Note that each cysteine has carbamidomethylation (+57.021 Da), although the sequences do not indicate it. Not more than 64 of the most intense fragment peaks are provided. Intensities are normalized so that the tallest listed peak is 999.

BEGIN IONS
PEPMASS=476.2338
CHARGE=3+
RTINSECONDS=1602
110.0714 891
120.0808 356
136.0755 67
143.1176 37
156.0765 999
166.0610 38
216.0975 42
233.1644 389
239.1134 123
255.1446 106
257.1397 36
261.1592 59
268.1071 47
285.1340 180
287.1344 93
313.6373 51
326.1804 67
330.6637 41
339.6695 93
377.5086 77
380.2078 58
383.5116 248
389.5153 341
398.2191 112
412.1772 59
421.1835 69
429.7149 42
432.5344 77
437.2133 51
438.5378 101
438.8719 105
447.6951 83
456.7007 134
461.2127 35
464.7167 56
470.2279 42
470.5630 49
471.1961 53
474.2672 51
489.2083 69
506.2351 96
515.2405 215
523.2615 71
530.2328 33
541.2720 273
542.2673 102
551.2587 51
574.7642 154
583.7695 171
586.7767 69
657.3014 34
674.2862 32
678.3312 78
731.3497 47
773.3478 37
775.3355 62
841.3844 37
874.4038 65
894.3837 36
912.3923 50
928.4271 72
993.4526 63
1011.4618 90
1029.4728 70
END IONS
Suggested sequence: LFHTSYHSQAVH
Assignment confidence: 99%
Mods: none | Formula: C65H91N19O18 | Calculated mass: 1425.6789 Da | Precursor error: +0.4 ppm | Protein match: GPI-anchor transamidase component PIGT (PIGT, Q969N2) | Protein positions: 210-221
Assignments:
110.0714,imm. H
120.0808,imm. F
136.0755,imm. Y
156.0765,y1
216.0975,int. SQ
233.1644,a2
239.1134,int. HT
255.1446,y2
257.1397,int. FH-CO
261.1592,b2
285.1340,int. FH
287.1344,int. SQA
326.1804,y3
330.6637,y6-H2O²⁺
339.6695,y6²⁺
380.2078,b3-H2O
389.5153,y10³⁺
398.2191,b3
437.2133,y4-NH3
438.5378,y11³⁺
438.8719,y11³⁺ isotope
464.7167,y8²⁺
470.2279,p-H2O³⁺
470.5630,p-H2O³⁺ isotope
489.2083,int. HTSY
506.2351,y9-H2O²⁺
515.2405,y9²⁺
523.2615,y5-H2O
541.2720,y5
551.2587,b9²⁺
574.7642,y10-H2O²⁺
583.7695,y10²⁺
586.7767,b10²⁺
657.3014,y11²⁺
678.3312,y6
731.3497,b6-H2O
928.4271,y8
1011.4618,y9-H2O
1029.4728,y9

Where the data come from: The biological material was derived from Homo sapiens. Ions fragmented via HCD.